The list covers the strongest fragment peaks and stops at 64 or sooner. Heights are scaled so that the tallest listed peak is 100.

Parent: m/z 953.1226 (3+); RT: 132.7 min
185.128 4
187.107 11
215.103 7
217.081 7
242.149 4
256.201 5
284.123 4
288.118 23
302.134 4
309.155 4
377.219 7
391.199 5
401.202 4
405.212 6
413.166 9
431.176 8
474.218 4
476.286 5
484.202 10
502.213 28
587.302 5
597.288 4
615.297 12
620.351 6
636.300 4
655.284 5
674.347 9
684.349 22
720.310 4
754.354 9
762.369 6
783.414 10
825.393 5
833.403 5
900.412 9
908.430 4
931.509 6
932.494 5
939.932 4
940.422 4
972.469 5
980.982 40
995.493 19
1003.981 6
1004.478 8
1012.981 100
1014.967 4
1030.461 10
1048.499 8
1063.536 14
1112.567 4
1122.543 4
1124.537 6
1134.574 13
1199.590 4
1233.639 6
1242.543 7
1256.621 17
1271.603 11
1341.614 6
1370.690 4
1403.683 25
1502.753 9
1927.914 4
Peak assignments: 587.30 -> y5 | 684.35 -> y6 | 783.41 -> y7 | 995.49 -> y9 | 1124.54 -> y10 | 1271.60 -> y11 | 636.30 -> y11²⁺ | 1370.69 -> y12 | 1927.91 -> y17 | 1012.98 -> y18²⁺ | 1048.50 -> y19²⁺ | 215.10 -> b2 | 302.13 -> b3 | 431.18 -> b4 | 502.21 -> b5 | 615.30 -> b6 | 762.37 -> b7 | 833.40 -> b8 | 620.35 -> y6-CH4SO | 980.98 -> y18-CH4SO²⁺ | 1003.98 -> y18-H2O²⁺ | 1004.48 -> y18-NH3²⁺ | 284.12 -> b3-H2O | 413.17 -> b4-H2O | 484.20 -> b5-H2O | 597.29 -> b6-H2O | 187.11 -> a2 | 474.22 -> a5 | 185.13 -> int(AI) | 217.08 -> int(SE) | 288.12 -> int(SEA) | 309.16 -> int(PPN) | 401.20 -> int(SEAI) | 655.28 -> int(PPNC[Propionamide]TA)
Peptide: DVSEAIFAPPNC[Propionamide]TAVFEPDVPHM[Oxidation]GVK (confidence 70%); else something unlisted (confidence 30%)
Observed mass: 2856.346 Da

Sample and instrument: The sample analysed here came from Aquifex aeolicus. Proteins were cut into peptides with trypsin. Mass spectrometer: Q Exactive. Fragmentation method: HCD.